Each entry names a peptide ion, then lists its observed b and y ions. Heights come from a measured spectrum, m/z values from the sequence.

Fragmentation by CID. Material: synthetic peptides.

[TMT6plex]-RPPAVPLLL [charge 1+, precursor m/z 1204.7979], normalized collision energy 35
386.271 [22] <b1>
455.323 [8] <y4>
554.391 [2] <y5>
651.414 [11] <b4>
722.481 [23] <y7>
750.482 [18] <b5>
819.534 [100] <y8>
847.535 [1] <b6>
960.619 [17] <b7>
1073.703 [52] <b8>

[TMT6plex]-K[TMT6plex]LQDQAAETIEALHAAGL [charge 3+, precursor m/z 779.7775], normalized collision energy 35
414.789 [1] <b3++>
468.257 [6] <y5>
472.302 [32] <b4++>
536.332 [4] <b5++>
562.801 [4] <y11++>
571.850 [6] <b6++>
581.341 [2] <y6>
607.369 [10] <b7++>
652.378 [4] <y7>
671.890 [21] <b8++>
697.867 [2] <y14++>
700.512 [2] <b2>
722.414 [25] <b9++>
843.477 [44] <b11++>
878.996 [100] <b12++>
894.504 [1] <y9>
935.538 [60] <b13++>
943.598 [2] <b4>
995.552 [4] <y10>
1004.067 [2] <b14++>
1075.104 [1] <b16++>
1103.615 [1] <b17++>
1124.595 [1] <y11>
1195.632 [1] <y12>
1394.727 [2] <y14>

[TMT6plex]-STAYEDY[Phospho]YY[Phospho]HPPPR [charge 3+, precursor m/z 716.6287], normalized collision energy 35
272.172 [3] <y2>
302.172 [5] <y5++>
317.202 [2] <b1>
369.224 [9] <y3>
418.250 [3] <b2>
423.687 [6] <y6++>
466.277 [72] <y4>
489.287 [10] <b3>
505.218 [14] <y7++>
603.336 [13] <y5>
626.733 [26] <y8++>
652.350 [23] <b4>
684.247 [100] <y9++>
748.768 [1] <y10++>
781.393 [14] <b5>
830.299 [5] <y11++>
841.804 [50] <b10++>
846.366 [8] <y6>
865.818 [2] <y12++>
890.331 [6] <b11++>
896.420 [24] <b6>
916.342 [2] <y13++>
938.857 [4] <b12++>
987.383 [7] <b13++>
1009.429 [5] <y7>
1139.450 [12] <b7>
1252.459 [1] <y8>
1302.513 [6] <b8>
1367.486 [1] <y9>
1545.542 [9] <b9>

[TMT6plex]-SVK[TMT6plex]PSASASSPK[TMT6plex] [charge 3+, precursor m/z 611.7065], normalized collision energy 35
237.168 [2] <y2++>
280.684 [5] <y3++>
317.202 [9] <b1>
324.200 [1] <y4++>
359.718 [3] <y5++>
376.276 [27] <y1>
387.268 [28] <b3++>
403.234 [1] <y6++>
416.271 [10] <b2>
435.794 [4] <b4++>
473.328 [62] <y2>
479.310 [19] <b5++>
482.269 [4] <y8++>
514.829 [31] <b6++>
530.795 [8] <y9++>
558.345 [55] <b7++>
560.361 [19] <y3>
593.863 [100] <b8++>
637.379 [41] <b9++>
647.393 [31] <y4>
680.895 [27] <b10++>
709.424 [18] <y10++>
718.430 [13] <y5>
729.422 [9] <b11++>
758.959 [16] <y11++>
773.529 [9] <b3>
805.462 [20] <y6>
876.499 [5] <y7>
963.531 [3] <y8>
1028.651 [2] <b6>
1060.584 [18] <y9>
1115.682 [1] <b7>
1273.752 [2] <b9>
1360.784 [4] <b10>

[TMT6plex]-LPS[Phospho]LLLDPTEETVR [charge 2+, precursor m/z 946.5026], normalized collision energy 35
343.254 [15] <b1>
375.235 [2] <y3>
504.278 [5] <y4>
530.269 [1] <y9++>
586.812 [2] <y10++>
607.305 [3] <b3>
720.389 [3] <b4>
726.853 [3] <y12++>
734.368 [1] <y6>
775.379 [3] <y13++>
831.421 [100] <y7>
833.474 [15] <b5>
1059.532 [11] <y9>
1061.584 [34] <b7>
1172.616 [11] <y10>
1285.700 [9] <y11>
1452.698 [14] <y12>
1549.751 [9] <y13>

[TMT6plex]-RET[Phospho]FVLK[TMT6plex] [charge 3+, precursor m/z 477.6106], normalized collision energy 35
193.639 [2] <b1++>
258.161 [8] <b2++>
294.718 [1] <y3++>
348.668 [25] <b3++>
368.252 [1] <y4++>
376.276 [39] <y1>
386.271 [1] <b1>
422.202 [4] <b4++>
471.736 [2] <b5++>
489.360 [100] <y2>
515.314 [1] <b2>
528.278 [28] <b6++>
588.428 [32] <y3>
735.497 [33] <y4>

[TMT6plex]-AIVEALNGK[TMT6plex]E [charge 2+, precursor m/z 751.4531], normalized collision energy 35
301.207 [28] <b1>
414.291 [43] <b2>
505.318 [6] <y2>
513.360 [31] <b3>
562.340 [20] <y3>
601.353 [3] <y9++>
642.402 [100] <b4>
676.383 [38] <y4>
677.927 [73] <b9++>
713.440 [36] <b5>
789.467 [27] <y5>
826.524 [27] <b6>
860.504 [45] <y6>
940.567 [18] <b7>
989.547 [46] <y7>
997.588 [5] <b8>
1088.615 [49] <y8>
1201.699 [22] <y9>

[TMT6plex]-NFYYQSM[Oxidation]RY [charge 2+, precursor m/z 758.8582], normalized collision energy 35
338.182 [6] <y2>
344.213 [28] <b1>
485.218 [2] <y3>
491.282 [38] <b2>
572.250 [9] <y4>
654.345 [64] <b3>
668.321 [100] <b8++>
700.308 [11] <y5>
817.408 [45] <b4>
863.372 [23] <y6>
945.467 [66] <b5>
1026.435 [38] <y7>
1032.499 [21] <b6>
1173.503 [26] <y8>
1179.534 [13] <b7>

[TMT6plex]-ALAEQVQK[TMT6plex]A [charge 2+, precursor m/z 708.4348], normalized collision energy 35
301.207 [15] <b1>
414.291 [18] <b2>
447.313 [16] <y2>
485.328 [14] <b3>
501.793 [1] <y7++>
558.335 [8] <y8++>
575.371 [19] <y3>
614.371 [29] <b4>
663.911 [100] <b8++>
674.440 [28] <y4>
742.430 [15] <b5>
802.498 [16] <y5>
841.498 [15] <b6>
931.541 [14] <y6>
969.557 [12] <b7>
1002.578 [21] <y7>
1115.662 [15] <y8>

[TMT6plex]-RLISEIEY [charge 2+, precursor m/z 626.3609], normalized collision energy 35
182.081 [1] <y1>
311.124 [4] <y2>
350.239 [3] <b4++>
386.271 [2] <b1>
414.761 [31] <b5++>
471.303 [20] <b6++>
499.355 [1] <b2>
535.824 [100] <b7++>
699.471 [16] <b4>
828.514 [10] <b5>
941.598 [16] <b6>
1070.641 [8] <b7>

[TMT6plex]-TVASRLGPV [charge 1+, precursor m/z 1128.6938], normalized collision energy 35
331.218 [6] <b1>
385.245 [1] <y4>
430.286 [34] <b2>
501.323 [41] <b3>
541.346 [7] <y5>
588.355 [28] <b4>
628.378 [8] <y6>
699.415 [29] <y7>
744.457 [100] <b5>
798.483 [16] <y8>
857.541 [18] <b6>
914.562 [35] <b7>
1011.615 [42] <b8>

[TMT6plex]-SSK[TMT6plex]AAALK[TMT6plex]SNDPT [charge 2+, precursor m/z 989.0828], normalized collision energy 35
722.976 [4] <b8++>
766.492 [1] <b9++>
823.514 [3] <b10++>
832.529 [2] <b4>
881.027 [100] <b11++>
903.566 [2] <b5>
929.554 [1] <b12++>
1087.688 [1] <b7>

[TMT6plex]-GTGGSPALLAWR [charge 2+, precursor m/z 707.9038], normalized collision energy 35
287.192 [14] <b1>
361.198 [6] <y2>
365.224 [5] <y6++>
388.239 [9] <b2>
413.750 [3] <y7++>
432.235 [7] <y3>
445.261 [7] <b3>
457.266 [6] <y8++>
502.282 [17] <b4>
514.288 [9] <y10++>
545.319 [19] <y4>
564.812 [5] <y11++>
589.314 [37] <b5>
658.404 [18] <y5>
686.367 [100] <b6>
729.441 [7] <y6>
757.404 [36] <b7>
826.493 [32] <y7>
870.488 [58] <b8>
913.525 [12] <y8>
970.547 [9] <y9>
983.572 [44] <b9>
1027.568 [22] <y10>
1054.609 [52] <b10>
1128.616 [9] <y11>
1240.689 [17] <b11>

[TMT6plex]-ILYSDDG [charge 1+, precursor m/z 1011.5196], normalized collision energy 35
343.254 [16] <b1>
456.338 [29] <b2>
619.402 [29] <b3>
669.273 [2] <y6>
706.434 [15] <b4>
821.461 [73] <b5>
936.488 [100] <b6>